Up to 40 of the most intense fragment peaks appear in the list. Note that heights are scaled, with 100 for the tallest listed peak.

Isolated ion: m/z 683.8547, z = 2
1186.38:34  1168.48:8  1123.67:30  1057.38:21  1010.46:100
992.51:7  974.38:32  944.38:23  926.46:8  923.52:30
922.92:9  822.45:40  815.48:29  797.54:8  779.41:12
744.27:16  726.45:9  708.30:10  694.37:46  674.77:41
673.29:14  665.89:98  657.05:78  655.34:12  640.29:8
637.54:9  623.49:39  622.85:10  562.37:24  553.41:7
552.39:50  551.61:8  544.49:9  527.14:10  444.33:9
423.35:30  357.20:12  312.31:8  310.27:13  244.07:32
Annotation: b(2) (244.07) | y(2) (310.27) | b(3) (357.20) | y(3) (423.35) | b(4) (444.33) | b(5)-H2O (527.14) | y(4) (552.39) | y(4) M+1 (553.41) | y(10)++ (562.37) | y(5) (623.49) | b(6)-H2O or y(11)++ (655.34) | b(6) (673.29) | precursor-H2O++ (674.77) | y(6) (694.37) | b(7)-H2O (726.45) | b(7) (744.27) | b(8)-H2O (797.54) | b(8) (815.48) | y(7) (822.45) | y(8) (923.52) | b(9)-H2O (926.46) | b(9) (944.38) | y(9)-H2O (992.51) | y(9) (1010.46) | b(10) (1057.38) | y(10) (1123.67) | b(11)-H2O (1168.48) | b(11) (1186.38)
Best candidate: GWLSTQAAELER[+6.0201] 0.99
Modified residues: a heavy SILAC label on R12; Calculated mass: 1365.6984 Da; Precursor mass error: -2.6 ppm; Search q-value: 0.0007; Species: Mus musculus; Precursor neutral mass: 1365.695 Da

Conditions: This sample is of Mus musculus origin. Enzyme used for proteolysis: trypsin. What were the spectra measured on? LTQ Orbitrap. Fragment masses are of low resolution, good to about 0.5 m/z.